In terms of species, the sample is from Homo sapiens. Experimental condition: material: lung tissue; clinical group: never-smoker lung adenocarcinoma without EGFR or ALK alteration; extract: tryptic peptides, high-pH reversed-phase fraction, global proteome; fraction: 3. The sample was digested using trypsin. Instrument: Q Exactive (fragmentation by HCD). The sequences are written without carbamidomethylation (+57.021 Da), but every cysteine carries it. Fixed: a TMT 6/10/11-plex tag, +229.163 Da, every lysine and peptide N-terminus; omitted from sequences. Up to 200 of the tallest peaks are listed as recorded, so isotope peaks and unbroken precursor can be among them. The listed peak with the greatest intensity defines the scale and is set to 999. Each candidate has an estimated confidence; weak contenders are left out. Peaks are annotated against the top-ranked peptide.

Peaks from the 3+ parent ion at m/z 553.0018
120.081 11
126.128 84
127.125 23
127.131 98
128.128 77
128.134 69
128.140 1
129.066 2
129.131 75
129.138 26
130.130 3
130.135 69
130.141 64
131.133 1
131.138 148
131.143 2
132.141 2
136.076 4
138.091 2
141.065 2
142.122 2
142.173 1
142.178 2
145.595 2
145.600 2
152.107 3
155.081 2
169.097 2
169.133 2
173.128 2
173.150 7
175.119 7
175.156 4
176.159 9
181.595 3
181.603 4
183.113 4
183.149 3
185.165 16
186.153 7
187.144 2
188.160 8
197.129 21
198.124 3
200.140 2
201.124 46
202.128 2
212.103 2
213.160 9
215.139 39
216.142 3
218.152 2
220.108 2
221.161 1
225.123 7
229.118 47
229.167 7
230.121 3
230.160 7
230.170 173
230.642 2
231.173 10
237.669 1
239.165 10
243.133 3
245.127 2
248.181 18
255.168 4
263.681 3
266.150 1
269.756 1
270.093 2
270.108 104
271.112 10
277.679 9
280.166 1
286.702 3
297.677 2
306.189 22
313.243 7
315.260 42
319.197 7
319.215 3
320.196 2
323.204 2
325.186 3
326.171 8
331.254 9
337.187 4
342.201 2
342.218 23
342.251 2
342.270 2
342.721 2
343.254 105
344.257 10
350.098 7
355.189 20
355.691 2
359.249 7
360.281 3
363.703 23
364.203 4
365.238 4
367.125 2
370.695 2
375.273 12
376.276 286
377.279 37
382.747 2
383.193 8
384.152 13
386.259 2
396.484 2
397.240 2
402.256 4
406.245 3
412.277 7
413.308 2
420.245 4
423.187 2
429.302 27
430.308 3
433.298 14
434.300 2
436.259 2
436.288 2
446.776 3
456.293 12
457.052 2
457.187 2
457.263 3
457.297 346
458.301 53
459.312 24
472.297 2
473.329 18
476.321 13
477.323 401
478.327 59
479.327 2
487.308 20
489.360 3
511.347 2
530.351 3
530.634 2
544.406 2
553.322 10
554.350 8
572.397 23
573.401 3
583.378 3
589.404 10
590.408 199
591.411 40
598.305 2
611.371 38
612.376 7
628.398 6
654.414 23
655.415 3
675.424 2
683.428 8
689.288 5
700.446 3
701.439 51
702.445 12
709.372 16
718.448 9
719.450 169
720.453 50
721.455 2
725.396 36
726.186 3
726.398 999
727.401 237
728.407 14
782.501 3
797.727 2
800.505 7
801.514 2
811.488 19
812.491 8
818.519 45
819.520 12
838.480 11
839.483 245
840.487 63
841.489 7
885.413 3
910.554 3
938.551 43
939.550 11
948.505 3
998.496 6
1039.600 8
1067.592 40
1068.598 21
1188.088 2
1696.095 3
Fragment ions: 376.28 y1 +K, 477.32 y2 +T, 239.17 y2++, 590.41 y3 +L, 719.45 y4 +E, 818.52 y5 +V, 343.25 b1 +L, 457.30 b2 +N, 611.37 b4 +PG, 726.40 b5 +D, 839.48 b6 +I, 938.55 b7 +V, 1067.59 b8 +E, 359.25 y1-NH3, 459.31 y2-H2O, 230.16 y2-H2O++, 572.40 y3-H2O, 286.70 y3-H2O++, 701.44 y4-H2O, 800.51 y5-H2O, 709.37 b5-NH3, 315.26 a1, 429.30 a2, 583.38 a4, 811.49 a6, 910.55 a7, 1039.60 a8, 155.08 int PG, 185.17 int IV-CO, 187.14 int LT-CO, 197.13 int LT-H2O, 201.12 int DI-CO, 212.10 int NP, 213.16 int IV, 215.14 int LT, 225.12 int EL-H2O, 229.12 int DI, 243.13 int EL, 270.11 int PGD, 342.20 int IVE, 383.19 int PGDI, 384.15 int NPGD, 230.17 intact tag, 126.13 reporter, 127.13 reporter, 127.13 reporter, 128.13 reporter, 128.13 reporter, 128.14 reporter, 129.13 reporter, 129.14 reporter, 130.13 reporter, 130.14 reporter, 130.14 reporter, 131.13 reporter, 131.14 reporter, 131.14 reporter, 132.14 reporter iso1, 202.13 int DI-CO iso1, 216.14 int LT iso1, 230.12 int DI iso1, 231.17 intact tag iso1, 271.11 int PGD iso1, 344.26 b1 iso1, 377.28 y1 iso1, 430.31 a2 iso1, 458.30 b2 iso1, 478.33 y2 iso1, 479.33 y2 iso2, 573.40 y3-H2O iso1, 591.41 y3 iso1, 612.38 b4 iso1, 702.45 y4-H2O iso1, 720.45 y4 iso1, 721.46 y4 iso2, 727.40 b5 iso1, 728.41 b5 iso2, 801.51 y5-H2O iso1, 812.49 a6 iso1, 819.52 y5 iso1, 840.49 b6 iso1, 841.49 b6 iso2, 939.55 b7 iso1, 1068.60 b8 iso1
Best match: LNPGDIVELTK
Est. probability: 99%
Could also be: none in contention
Modified residues: only the fixed ones
Intensity explained: 89%
Cleavages seen: 9 of 10
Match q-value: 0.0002
Observed mass: 1655.984 Da
Stretches of unproven order: P3-G4